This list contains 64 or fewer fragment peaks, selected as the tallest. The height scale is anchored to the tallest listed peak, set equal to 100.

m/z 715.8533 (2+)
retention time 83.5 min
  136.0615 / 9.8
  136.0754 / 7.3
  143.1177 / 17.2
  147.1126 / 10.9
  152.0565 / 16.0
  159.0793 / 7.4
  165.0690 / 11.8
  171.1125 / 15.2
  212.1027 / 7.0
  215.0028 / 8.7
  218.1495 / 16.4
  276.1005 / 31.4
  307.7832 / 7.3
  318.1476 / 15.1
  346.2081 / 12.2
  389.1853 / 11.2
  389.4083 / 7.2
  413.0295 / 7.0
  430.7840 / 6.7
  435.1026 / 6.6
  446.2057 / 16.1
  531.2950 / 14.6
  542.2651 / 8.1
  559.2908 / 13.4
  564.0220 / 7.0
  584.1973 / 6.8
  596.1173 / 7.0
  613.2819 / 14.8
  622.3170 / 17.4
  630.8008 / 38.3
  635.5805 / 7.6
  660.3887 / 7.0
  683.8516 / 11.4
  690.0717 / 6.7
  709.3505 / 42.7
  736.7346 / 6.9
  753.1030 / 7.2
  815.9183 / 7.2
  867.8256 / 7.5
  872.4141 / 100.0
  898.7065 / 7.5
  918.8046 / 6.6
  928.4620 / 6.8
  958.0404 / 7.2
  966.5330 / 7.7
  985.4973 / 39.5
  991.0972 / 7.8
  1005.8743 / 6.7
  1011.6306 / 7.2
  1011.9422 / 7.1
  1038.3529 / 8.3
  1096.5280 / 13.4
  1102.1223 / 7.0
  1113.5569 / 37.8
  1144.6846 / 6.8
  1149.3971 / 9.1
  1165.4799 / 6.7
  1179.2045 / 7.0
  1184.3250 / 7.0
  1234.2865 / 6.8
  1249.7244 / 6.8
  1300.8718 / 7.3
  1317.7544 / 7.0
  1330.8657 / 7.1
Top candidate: GLM[Oxidation]QLYSFEQAK
Posterior probability: 99%
PTMs: oxidation on M3 | Precursor error: +0.6 ppm | Intensity explained: 60% | Cleavages seen: 9 of 11 | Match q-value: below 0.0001 | Protein match: Clathrin heavy chain (CHLRE_02g101400v5, A0A2K3E2B8) | Residues: 187-198 | Protein's organism: Chlamydomonas reinhardtii | Neutral mass: 1429.692 Da
Marked peaks:
136.0754 → immonium Y
143.1177 → a2
147.1126 → y1
171.1125 → b2
218.1495 → y2
276.1005 → internal M[Oxidation]Q
318.1476 → b3
346.2081 → y3
389.1853 → internal LM[Oxidation]Q
446.2057 → b4
531.2950 → a5
542.2651 → b5-NH3
559.2908 → b5
622.3170 → y5
630.8008 → y10^2+
683.8516 → precursor-CH4SO^2+
709.3505 → y6
872.4141 → y7
985.4973 → y8
1096.5280 → y9-NH3
1113.5569 → y9

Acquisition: Organism of origin: Chlamydomonas reinhardtii. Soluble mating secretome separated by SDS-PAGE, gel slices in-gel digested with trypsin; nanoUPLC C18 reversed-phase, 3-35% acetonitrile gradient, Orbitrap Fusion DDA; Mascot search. Recorded for this sample: material: soluble secretome of mating gametes; extract: SDS-PAGE gel slice, tryptic digest. The enzyme used for digestion was trypsin. Mass spectrometer used: Orbitrap Fusion.